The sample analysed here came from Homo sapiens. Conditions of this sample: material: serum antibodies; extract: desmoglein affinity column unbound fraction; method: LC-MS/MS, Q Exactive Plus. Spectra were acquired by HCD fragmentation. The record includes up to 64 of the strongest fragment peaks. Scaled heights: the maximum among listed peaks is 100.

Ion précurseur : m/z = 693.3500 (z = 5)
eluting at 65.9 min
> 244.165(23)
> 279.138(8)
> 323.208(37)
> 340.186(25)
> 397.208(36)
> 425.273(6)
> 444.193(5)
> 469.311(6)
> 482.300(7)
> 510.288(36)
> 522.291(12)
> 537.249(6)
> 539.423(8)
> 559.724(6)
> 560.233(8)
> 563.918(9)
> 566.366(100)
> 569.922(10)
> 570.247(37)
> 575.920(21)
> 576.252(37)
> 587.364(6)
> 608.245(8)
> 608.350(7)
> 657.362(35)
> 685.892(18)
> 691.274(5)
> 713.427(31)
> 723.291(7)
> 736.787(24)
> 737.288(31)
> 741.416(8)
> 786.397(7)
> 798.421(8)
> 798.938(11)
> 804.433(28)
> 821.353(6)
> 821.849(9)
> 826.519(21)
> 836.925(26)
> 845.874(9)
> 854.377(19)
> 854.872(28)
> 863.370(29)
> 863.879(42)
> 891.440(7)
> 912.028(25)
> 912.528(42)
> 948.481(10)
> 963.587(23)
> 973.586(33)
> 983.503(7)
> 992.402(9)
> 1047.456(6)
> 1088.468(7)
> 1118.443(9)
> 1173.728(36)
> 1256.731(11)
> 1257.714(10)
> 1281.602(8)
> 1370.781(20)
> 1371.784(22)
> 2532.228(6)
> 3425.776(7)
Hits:
#1 KSC[Carbamidomethyl]DKTHTC[Carbamidomethyl]PPC[Carbamidomethyl]PAPELLGGPSVFLFPPKPK	0.90
Modified residues: carbamidomethylation on C3, carbamidomethylation on C9 and carbamidomethylation on C12; Formula: C156H244N40O43S3; Error: -4.7 ppm; Bonds covered: 9 of 30; Observed mass: 3461.714 Da; Order taken from the database: K1-A14, P15-L18, P21-V23, P28-K29, P30-K31
Ions assigned:
y2: 244.17
y4: 469.31
y5: 566.37
y6: 713.43
y7: 826.52
y8: 973.59
y11: 1256.73
y13: 1370.78
y13^2: 685.89
y17^2: 912.03
y17^3: 608.35
int PPK: 323.21
int PEL: 340.19
int PELLG: 510.29
y17^2 iso1: 912.53
y13 iso1: 1371.78